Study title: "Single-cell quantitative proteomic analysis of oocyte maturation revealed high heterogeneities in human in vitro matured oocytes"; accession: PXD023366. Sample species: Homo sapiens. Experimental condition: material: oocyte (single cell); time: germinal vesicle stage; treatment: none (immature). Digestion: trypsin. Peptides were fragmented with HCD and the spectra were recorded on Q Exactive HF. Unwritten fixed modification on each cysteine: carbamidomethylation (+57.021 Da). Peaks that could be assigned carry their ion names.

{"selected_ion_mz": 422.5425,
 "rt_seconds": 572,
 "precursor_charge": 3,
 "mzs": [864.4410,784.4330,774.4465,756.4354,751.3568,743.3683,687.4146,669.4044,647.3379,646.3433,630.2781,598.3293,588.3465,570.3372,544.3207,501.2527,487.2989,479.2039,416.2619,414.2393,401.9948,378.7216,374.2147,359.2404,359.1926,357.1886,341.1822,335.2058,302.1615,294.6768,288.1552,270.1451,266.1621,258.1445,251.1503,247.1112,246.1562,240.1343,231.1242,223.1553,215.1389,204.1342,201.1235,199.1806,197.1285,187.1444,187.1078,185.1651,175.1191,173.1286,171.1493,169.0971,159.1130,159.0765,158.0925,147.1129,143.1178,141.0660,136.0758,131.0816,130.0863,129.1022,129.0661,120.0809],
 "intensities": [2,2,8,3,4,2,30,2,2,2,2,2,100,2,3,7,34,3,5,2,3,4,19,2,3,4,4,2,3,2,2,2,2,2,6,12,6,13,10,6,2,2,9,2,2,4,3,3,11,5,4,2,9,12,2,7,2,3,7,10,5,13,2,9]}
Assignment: no confident match
Neutral mass: 1264.606 Da